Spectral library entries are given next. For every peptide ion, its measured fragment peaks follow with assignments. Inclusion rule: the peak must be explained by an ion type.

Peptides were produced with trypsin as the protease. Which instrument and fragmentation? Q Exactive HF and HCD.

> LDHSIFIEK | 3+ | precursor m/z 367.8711
84.045 32 <immonium E-H2O> / 84.082 152 <immonium K-NH3> / 86.097 1000 <immonium L/I> / 102.056 43 <immonium E> / 110.072 98 <immonium H> /
120.081 454 <immonium F> / 129.103 167 <y1-H2O> / 130.087 110 <y1-NH3> / 147.113 184 <y1> / 201.124 33 <a2> /
215.140 48 <internal IE-CO> / 225.099 60 <internal HS> / 233.165 160 <internal IF-CO> / 243.135 37 <internal IE> / 253.094 127 <internal DH> /
258.146 160 <y2-H2O> / 261.161 47 <internal IF> / 276.156 109 <y2> / 322.116 34 <internal DHS-H2O> / 340.126 40 <internal DHS> /
366.178 46 <b3> / 389.240 82 <y3> / 425.216 45 <a4> / 435.200 84 <b4-H2O> / 453.210 65 <b4> /
536.310 60 <y4> / 548.284 34 <b5-H2O>
Probability: 99%